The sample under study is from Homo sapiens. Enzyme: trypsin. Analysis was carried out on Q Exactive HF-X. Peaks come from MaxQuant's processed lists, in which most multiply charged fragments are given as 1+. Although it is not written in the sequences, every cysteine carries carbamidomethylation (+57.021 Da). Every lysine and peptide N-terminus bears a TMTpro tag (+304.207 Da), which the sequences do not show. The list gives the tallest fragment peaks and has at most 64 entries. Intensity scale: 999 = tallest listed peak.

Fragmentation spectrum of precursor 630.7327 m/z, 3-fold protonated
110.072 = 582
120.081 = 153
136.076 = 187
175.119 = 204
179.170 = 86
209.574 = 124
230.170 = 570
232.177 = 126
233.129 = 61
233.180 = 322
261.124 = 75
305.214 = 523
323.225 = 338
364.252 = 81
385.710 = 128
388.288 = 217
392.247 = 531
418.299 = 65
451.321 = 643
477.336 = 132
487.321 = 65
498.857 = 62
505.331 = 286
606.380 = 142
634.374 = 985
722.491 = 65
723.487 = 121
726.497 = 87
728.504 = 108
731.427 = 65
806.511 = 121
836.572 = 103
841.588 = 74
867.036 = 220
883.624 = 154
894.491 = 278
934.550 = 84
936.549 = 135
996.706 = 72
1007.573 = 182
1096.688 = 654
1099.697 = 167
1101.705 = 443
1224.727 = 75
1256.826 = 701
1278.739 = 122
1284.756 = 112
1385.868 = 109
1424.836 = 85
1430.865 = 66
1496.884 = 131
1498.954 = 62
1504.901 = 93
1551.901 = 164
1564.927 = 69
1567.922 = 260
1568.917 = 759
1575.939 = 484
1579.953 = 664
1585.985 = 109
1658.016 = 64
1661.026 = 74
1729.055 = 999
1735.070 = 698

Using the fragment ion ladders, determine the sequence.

Precursor: m/z 630.7327; charge: 3+; neutral mass: 1889.176 Da.

From the C-terminus, the y series, with water plus one proton (19.018) as its origin:
y1 451.321: +432.303 = K(+304.21)
y2 883.624: +432.303 = K(+304.21)
y3 996.706: +113.082 = L/I
y5 1256.826: +260.120 = tentatively L/I + M(+15.99), or P + Y, order unknown
y6 1385.868: +129.042 = E
y7 1498.954: +113.086 = L/I
What remains between the final y ion and the whole peptide (MH+)? 391.23 = S with the terminal +304.21

Beginning at a proton (1.007), read the b ions from the N-terminus:
b1 392.247: +391.240 = S with the terminal +304.21
b2 505.331: +113.084 = L/I
b3 634.374: +129.043 = E
b4 731.427: +97.053 = P
b5 894.491: +163.064 = Y
b6 1007.573: +113.082 = L/I
Delta mass, final b ion to full peptide (MH+ minus water): 864.60 = possibly K(+304.21) + K(+304.21)

The matching peptide is SIEPYLKK; 1889.181 Da is its calculated mass. These steps cannot tell L from I.

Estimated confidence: confident
Interpreted peaks:
634.374,b3
1256.826,y5
451.321,y1
392.247,b1
305.214,whole tag
505.331,b2
894.491,b5
136.076,imm(Y)
1007.573,b6
883.624,y2
606.380,a3
477.336,a2
806.511,PYLK internal
1385.868,y6
364.252,a1
996.706,y3
487.321,b2-18
731.427,b4
1498.954,y7
498.857,y3(2+)